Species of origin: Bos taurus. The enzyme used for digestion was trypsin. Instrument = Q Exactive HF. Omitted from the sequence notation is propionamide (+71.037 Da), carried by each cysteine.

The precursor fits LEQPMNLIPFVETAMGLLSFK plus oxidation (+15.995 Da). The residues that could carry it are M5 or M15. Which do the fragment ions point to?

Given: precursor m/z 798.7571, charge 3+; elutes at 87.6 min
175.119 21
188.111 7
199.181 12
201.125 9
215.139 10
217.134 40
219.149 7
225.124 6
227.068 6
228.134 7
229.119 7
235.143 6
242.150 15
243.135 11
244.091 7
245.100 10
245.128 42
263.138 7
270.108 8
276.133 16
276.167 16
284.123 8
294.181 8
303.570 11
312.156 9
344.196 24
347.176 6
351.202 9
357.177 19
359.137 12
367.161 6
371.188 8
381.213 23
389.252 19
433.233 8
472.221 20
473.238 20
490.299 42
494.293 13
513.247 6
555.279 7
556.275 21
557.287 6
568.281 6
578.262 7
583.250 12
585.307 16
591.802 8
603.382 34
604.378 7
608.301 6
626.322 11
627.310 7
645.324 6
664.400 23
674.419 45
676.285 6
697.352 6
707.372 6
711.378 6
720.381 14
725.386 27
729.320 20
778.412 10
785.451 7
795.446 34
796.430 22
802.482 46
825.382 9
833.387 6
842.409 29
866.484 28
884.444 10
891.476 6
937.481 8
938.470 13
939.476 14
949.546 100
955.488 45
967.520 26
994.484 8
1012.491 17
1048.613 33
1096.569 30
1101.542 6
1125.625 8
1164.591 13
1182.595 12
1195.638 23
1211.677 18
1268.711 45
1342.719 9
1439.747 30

The evidence from y7 at 795.446, y10 at 1096.569 and y13 at 1439.747 fits M5 and not M15. Site = M5; peptide = LEQPM[+15.9949]NLIPFVETAMGLLSFK.

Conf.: 0.90
Labelled peaks: 215.139 is a2 | 225.124 is b2-18 | 243.135 is b2 | 294.181 is y2 | 344.196 is PFV internal | 359.137 is PM[+15.9949]N internal | 371.188 is b3 | 381.213 is y3 | 472.221 is PM[+15.9949]NL internal | 473.238 is PFVE internal | 494.293 is y4 | 585.307 is PM[+15.9949]NLI internal | 645.324 is PFVETA internal | 664.400 is y6 | 711.378 is y13-18^2 | 720.381 is y13^2 | 729.320 is b6 | 778.412 is y7-17 | 795.446 is y7 | 825.382 is b7-17 | 842.409 is b7 | 866.484 is y8 | 937.481 is b8-18 | 938.470 is b8-17 | 939.476 is b8-17 M+1 | 955.488 is b8 | 967.520 is y9 | 1096.569 is y10 | 1182.595 is b10-17 | 1195.638 is y11 | 1342.719 is y12 | 1439.747 is y13
Further peaks fit a co-eluting peptide: LQDPATVASELGYVFQAITLTR [z=3] - 175.119 is y1 | 242.150 is b2 | 276.167 is y2 | 357.177 is b3 | 389.252 is y3 | 490.299 is y4 | 603.382 is y5 | 674.419 is y6 | 725.386 is b7 | 802.482 is y7 | 949.546 is y8 | 1012.491 is b10 | 1048.613 is y9 | 1211.677 is y10